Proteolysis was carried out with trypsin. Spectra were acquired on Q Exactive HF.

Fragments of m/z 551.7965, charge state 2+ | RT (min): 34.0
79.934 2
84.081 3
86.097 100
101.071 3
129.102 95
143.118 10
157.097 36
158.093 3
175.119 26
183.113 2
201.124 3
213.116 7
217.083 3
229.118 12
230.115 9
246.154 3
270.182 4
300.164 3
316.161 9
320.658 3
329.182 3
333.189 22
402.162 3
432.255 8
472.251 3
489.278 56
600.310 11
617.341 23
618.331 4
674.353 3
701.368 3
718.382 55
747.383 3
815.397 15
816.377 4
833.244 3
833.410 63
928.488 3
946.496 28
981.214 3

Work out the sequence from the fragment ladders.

The neutral mass calculated from the precursor m/z 551.7965 and charge 2+ is 1101.578 Da.

y ladder, read from the C-terminal end, beginning with water plus a proton (19.018):
y1 175.119: +156.101 = R
y2 246.154: +71.035 = A
y3 333.189: +87.035 = S
y4 432.255: +99.066 = V
y5 489.278: +57.023 = G
y6 617.341: +128.063 = Q
y7 718.382: +101.041 = T
y8 833.410: +115.028 = D
y9 946.496: +113.086 = L/I
Last y ion to MH+: 156.09 = possibly R, or G + V

The b ions, taken from the N-terminus, build up from a proton (1.007):
b ion 157.097: +156.090 = possibly R, or G + V
b ion 270.182: +113.085 = L/I

That gives [156.090]LDTQGVSAR; these steps do not settle the rest. Any L could be I.

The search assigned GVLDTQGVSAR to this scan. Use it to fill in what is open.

The gap of 156.090 is GV, calculated 156.090.
Peptide mass: 1101.578 Da (calculated).

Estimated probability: 0.99
Assignments:
immonium L/I 86.097
immonium Q 101.071
a2 129.102
b2 157.097
y1-NH3 158.093
y1 175.119
int(LD-CO) 201.124
int(DT) 217.083
int(LD) 229.118
int(TQ) 230.115
y2 246.154
b3 270.182
y6-H2O++ 300.164
y3-NH3 316.161
y3 333.189
int(DTQG) 402.162
y4 432.255
y5-NH3 472.251
y5 489.278
y6-NH3 600.310
y6 617.341
y7 718.382
y8-H2O 815.397
y8-NH3 816.377
y8 833.410
y9 946.496